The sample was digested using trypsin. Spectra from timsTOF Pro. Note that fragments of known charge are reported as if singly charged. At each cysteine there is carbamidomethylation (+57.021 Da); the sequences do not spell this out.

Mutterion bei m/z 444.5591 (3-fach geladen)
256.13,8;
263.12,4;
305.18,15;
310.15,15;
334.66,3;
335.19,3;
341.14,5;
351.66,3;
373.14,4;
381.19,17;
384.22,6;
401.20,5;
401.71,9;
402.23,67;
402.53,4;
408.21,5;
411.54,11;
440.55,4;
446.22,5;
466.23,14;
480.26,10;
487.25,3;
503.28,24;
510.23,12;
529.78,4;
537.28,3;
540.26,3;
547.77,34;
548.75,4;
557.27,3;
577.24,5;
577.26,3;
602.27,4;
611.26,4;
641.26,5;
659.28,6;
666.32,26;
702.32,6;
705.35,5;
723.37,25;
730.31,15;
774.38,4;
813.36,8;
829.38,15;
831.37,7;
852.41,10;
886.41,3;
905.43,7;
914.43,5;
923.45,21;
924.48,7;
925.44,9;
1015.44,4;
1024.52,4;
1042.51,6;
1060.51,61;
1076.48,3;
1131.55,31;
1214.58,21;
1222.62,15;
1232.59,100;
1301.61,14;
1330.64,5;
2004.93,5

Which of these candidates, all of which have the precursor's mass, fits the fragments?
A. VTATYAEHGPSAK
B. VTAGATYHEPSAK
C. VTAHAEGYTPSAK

Candidate C, VTAHAEGYTPSAK. Matched b and y ions per candidate: 5 for A, 6 for B and 11 for C.

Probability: 0.99
Fragment assignments: 310.15 [internal TAH], 381.19 [internal TAHA], 384.22 [y4-H2O], 402.23 [y4], 480.26 [b5], 503.28 [y5], 548.75 [b11-H2O^2+], 557.27 [y11-H2O^2+], 666.32 [b7], 705.35 [y7-H2O], 723.37 [y7], 829.38 [b8], 852.41 [y8], 905.43 [y9-H2O], 923.45 [y9], 1042.51 [y10-H2O], 1060.51 [y10], 1131.55 [y11], 1214.58 [y12-H2O], 1232.59 [y12]